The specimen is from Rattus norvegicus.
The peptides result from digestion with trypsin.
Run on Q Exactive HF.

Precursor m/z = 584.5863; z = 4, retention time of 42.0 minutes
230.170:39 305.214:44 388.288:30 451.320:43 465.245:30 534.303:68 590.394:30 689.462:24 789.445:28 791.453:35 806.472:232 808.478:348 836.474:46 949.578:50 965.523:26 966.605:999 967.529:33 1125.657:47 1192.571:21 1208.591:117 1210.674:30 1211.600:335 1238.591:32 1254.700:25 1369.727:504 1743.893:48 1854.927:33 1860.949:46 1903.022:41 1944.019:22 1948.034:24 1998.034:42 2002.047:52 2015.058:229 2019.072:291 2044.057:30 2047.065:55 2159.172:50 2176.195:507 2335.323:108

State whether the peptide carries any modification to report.
Reportable modification: yes; a TMTpro tag on the N-terminus, carbamidomethylation on C1, a TMTpro tag on K3 and a TMTpro tag on K11.

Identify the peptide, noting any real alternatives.
(tmtpro)-C(cam)LK(tmtpro)DEDPYVRK(tmtpro)
Match confidence: 0.99

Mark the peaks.
- 305.214: intact tag
- 451.320: y1
- 465.245: b1
- 590.394: y2-NH3
- 689.462: y3-NH3
- 949.578: y5-NH3
- 966.605: y5
- 1125.657: b4
- 1210.674: y7
- 1254.700: b5
- 1369.727: b6
- 2335.323: precursor

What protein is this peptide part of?
AP-1 complex subunit beta-1 (Ap1b1, P52303), residues 129 to 139; number of other genes with the same peptide: 1.

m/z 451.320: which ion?
The signal at m/z 451.320 corresponds to y1, namely the last residue (K), charge 1+.